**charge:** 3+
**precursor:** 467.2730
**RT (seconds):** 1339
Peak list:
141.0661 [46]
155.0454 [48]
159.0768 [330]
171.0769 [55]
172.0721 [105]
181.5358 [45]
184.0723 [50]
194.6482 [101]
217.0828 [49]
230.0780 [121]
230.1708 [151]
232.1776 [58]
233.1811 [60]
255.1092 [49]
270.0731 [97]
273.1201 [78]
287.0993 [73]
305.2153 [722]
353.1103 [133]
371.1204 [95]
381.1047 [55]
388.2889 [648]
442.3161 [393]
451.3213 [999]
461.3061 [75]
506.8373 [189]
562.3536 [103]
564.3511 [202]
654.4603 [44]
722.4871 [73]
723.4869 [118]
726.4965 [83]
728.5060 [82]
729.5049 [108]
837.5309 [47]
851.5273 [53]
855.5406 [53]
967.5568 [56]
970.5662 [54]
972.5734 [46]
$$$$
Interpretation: TGNDEK(+304.21)K(+304.21) (0.99)
Elemental formula: C47[13C]14H104N12[15N]4O20 | Cleavages seen: 5 of 6 | From protein: Microtubule-associated protein tau (Mapt, P10637) | Order not shown by the fragments: T1-G2
Labelled peaks:
b2-H2O: 141.0661
b2: 159.0768
int GN: 172.0721
int ND: 230.0780
b3-H2O: 255.1092
b3: 273.1201
int GND: 287.0993
tag ion: 305.2153
b4-NH3: 371.1204
y2 2+: 442.3161
y1: 451.3213
y3 2+: 506.8373
int EK(+304.21): 562.3536
y4 2+: 564.3511

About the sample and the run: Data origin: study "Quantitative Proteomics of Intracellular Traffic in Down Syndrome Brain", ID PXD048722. Source organism: Mus musculus. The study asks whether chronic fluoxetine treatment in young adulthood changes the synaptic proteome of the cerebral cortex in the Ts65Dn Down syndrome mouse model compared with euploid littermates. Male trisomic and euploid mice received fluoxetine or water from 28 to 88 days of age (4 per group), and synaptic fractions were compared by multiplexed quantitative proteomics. Cortex synaptic (Triton-insoluble) fraction; urea/thiourea extraction, barocycler trypsin digestion, TMTpro 16plex labelling, high-pH reversed-phase fractionation with concatenation; nanoLC C18 on Orbitrap Eclipse with FAIMS (CV -45/-60/-75), HCD MS2. The sample: strain: Ts65Dn x B6C3F1 offspring; material: cerebral cortex synaptic fraction; extract: Triton-insoluble synaptic fraction. The proteins underwent trypsin digestion.